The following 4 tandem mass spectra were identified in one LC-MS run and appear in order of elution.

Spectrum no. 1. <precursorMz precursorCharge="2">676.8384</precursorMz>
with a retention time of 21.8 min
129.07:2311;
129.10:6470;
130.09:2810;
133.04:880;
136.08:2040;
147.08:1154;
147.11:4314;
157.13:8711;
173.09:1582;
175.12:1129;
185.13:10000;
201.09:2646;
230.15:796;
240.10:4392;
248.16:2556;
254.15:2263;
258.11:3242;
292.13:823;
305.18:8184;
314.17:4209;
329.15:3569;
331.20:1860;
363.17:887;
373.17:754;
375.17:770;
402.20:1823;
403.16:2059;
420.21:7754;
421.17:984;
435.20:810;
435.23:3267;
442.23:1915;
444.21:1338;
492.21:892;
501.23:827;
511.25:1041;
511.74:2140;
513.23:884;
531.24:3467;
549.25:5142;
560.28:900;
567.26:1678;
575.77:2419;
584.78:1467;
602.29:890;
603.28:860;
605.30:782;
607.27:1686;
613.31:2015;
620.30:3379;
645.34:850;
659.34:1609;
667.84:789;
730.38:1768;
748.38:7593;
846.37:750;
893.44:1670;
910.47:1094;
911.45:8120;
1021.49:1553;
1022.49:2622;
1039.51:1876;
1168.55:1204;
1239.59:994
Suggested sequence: LAEQYAKEN(+0.98)GTK
Reliability: 99%
Formula: C58H93N15O22 | Precursor error: +0.2 ppm | Explained intensity: 83% | Bonds covered: 10 of 11
Ion assignments: 129.10 = y1-H2O | 130.09 = y1-NH3 | 136.08 = immonium Y | 147.11 = y1 | 157.13 = a2 | 173.09 = int(AE-CO) | 185.13 = b2 | 201.09 = int(AE) | 230.15 = y2-H2O | 240.10 = int(EQ-H2O) | 248.16 = y2 | 258.11 = int(EQ) | 292.13 = int(QY) | 305.18 = y3 | 314.17 = b3 | 329.15 = int(AEQ) | 363.17 = int(QYA) | 373.17 = int(KEN(+0.98)) | 402.20 = y4-H2O | 403.16 = int(EQY-H2O) | 420.21 = y4 | 421.17 = int(EQY) | 442.23 = b4 | 444.21 = int(AKEN(+0.98)) | 492.21 = int(AEQY) | 511.25 = y9-H2O++ | 511.74 = y9-NH3++ | 531.24 = y5-H2O | 549.25 = y5 | 575.77 = y10-H2O++ | 584.78 = y10++ | 605.30 = b5 | 620.30 = y11++ | 659.34 = y6-H2O | 667.84 = precursor-H2O++ | 730.38 = y7-H2O | 748.38 = y7 | 893.44 = y8-H2O | 911.45 = y8 | 1021.49 = y9-H2O | 1022.49 = y9-NH3 | 1039.51 = y9 | 1168.55 = y10 | 1239.59 = y11

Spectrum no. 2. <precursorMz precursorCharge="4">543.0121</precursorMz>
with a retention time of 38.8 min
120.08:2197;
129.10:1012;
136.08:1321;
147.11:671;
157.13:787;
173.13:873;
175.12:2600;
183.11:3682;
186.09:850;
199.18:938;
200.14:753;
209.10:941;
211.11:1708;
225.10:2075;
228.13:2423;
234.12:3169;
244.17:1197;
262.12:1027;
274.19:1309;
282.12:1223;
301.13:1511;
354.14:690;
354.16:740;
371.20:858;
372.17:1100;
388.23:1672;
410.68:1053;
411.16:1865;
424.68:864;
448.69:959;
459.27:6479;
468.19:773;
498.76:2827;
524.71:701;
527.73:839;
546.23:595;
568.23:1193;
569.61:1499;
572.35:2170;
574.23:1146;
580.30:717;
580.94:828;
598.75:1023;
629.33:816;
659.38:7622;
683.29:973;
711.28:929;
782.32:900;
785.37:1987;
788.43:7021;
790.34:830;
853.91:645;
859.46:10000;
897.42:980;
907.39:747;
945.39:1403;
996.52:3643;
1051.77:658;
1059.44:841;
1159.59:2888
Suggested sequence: LNFSHGSHEYHAESIANVR picked at isotope +1
Reliability: 90%
Formula: C94H138N30O30 | Explained intensity: 75% | Bonds covered: 14 of 18
Ion assignments: 120.08 = immonium F | 136.08 = immonium Y | 175.12 = y1 | 186.09 = int(AN) | 200.14 = a2 | 209.10 = int(HA) | 211.11 = b2-NH3 | 225.10 = int(SH) | 228.13 = b2 | 234.12 = int(NF-CO) | 262.12 = int(NF) | 274.19 = y2 | 282.12 = int(SHG) | 301.13 = int(YH) | 354.14 = int(SHE) | 354.16 = int(FSH-H2O) | 371.20 = y3-NH3 | 372.17 = int(FSH) | 388.23 = y3 | 411.16 = int(GSHE) | 459.27 = y4 | 498.76 = y9++ | 569.61 = y15+++ | 572.35 = y5 | 580.30 = y10++ | 659.38 = y6 | 785.37 = y14++ | 788.43 = y7 | 790.34 = b14-NH3++ | 853.91 = y15++ | 859.46 = y8 | 897.42 = y16++ | 996.52 = y9 | 1159.59 = y10

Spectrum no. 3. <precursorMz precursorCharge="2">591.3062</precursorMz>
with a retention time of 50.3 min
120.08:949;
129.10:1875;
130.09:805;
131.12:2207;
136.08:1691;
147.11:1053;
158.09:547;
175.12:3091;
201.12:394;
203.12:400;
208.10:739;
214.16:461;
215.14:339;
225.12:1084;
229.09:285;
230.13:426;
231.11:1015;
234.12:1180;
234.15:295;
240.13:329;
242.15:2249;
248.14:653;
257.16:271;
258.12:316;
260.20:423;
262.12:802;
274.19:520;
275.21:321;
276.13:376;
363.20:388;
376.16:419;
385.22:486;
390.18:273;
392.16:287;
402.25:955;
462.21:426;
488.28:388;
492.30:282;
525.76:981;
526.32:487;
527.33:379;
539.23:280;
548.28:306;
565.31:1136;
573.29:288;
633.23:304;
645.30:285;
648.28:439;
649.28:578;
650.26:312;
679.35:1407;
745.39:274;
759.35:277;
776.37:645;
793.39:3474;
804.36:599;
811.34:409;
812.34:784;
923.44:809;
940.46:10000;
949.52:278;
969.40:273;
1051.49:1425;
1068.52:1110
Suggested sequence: IQFNNYQVR
Reliability: 99%
Formula: C53H80N16O15 | Precursor error: -0.9 ppm | Explained intensity: 65% | Bonds covered: 8 of 8
Ion assignments: 120.08 = immonium F | 136.08 = immonium Y | 158.09 = y1-NH3 | 175.12 = y1 | 214.16 = a2 | 225.12 = b2-NH3 | 229.09 = int(NN) | 234.12 = int(FN-CO) | 242.15 = b2 | 248.14 = int(QF-CO) | 257.16 = y2-NH3 | 262.12 = int(FN) | 274.19 = y2 | 276.13 = int(QF) | 376.16 = int(FNN) | 385.22 = y3-NH3 | 390.18 = int(QFN) | 402.25 = y3 | 539.23 = int(FNNY) | 548.28 = y4-NH3 | 565.31 = y4 | 679.35 = y5 | 776.37 = y6-NH3 | 793.39 = y6 | 923.44 = y7-NH3 | 940.46 = y7 | 1051.49 = y8-NH3 | 1068.52 = y8

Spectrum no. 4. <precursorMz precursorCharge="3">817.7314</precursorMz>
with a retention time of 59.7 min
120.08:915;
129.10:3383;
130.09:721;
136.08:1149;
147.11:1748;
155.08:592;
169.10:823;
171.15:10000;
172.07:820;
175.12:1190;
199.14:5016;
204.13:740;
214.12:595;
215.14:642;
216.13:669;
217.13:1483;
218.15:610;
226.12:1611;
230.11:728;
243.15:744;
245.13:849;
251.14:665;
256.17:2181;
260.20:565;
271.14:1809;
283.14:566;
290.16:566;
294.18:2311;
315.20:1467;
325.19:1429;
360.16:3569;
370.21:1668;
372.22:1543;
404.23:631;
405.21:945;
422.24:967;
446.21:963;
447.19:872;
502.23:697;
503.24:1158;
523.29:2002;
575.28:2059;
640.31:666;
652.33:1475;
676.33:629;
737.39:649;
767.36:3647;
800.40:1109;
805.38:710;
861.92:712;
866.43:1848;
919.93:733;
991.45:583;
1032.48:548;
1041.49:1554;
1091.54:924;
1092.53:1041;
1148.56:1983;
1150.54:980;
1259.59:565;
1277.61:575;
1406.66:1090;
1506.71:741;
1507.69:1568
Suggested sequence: VVGNPFDSKTEQ(+0.98)GPQVDETQFK
Reliability: 98%
Formula: C107H163N27O39 | Precursor error: +5.0 ppm | Explained intensity: 75% | Bonds covered: 15 of 21
Ion assignments: 120.08 = immonium F | 129.10 = y1-H2O | 130.09 = y1-NH3 | 147.11 = y1 | 155.08 = int(GP) | 171.15 = a2 | 172.07 = int(GN) | 199.14 = b2 | 216.13 = int(SK) | 217.13 = int(PF-CO) | 226.12 = int(PQ) | 230.11 = int(TQ) | 245.13 = int(PF) | 256.17 = b3 | 271.14 = int(VGN) | 283.14 = int(GPQ) | 294.18 = y2 | 325.19 = int(PQV) | 360.16 = int(PFD) | 370.21 = b4 | 404.23 = y3-H2O | 405.21 = y3-NH3 | 422.24 = y3 | 447.19 = int(PFDS) | 523.29 = y4 | 575.28 = int(PFDSK) | 652.33 = y5 | 676.33 = int(PFDSKT) | 767.36 = y6 | 861.92 = y15++ | 866.43 = y7 | 1032.48 = y18-H2O++ | 1041.49 = y18++ | 1091.54 = y9 | 1148.56 = y10 | 1259.59 = y11-H2O | 1277.61 = y11 | 1507.69 = y13

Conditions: Organism(s): Homo sapiens. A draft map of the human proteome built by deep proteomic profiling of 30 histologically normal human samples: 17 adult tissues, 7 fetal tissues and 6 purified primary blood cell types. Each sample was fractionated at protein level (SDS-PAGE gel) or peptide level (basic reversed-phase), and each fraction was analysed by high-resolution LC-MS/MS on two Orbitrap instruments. Experimental condition: clinical group: histologically normal; time: fetal; material: liver; extract: basic reversed-phase peptide fractionation; method: basic reversed-phase fractionation, LTQ Orbitrap Elite; fraction: 07. Protease: trypsin. The spectra were recorded with HCD fragmentation.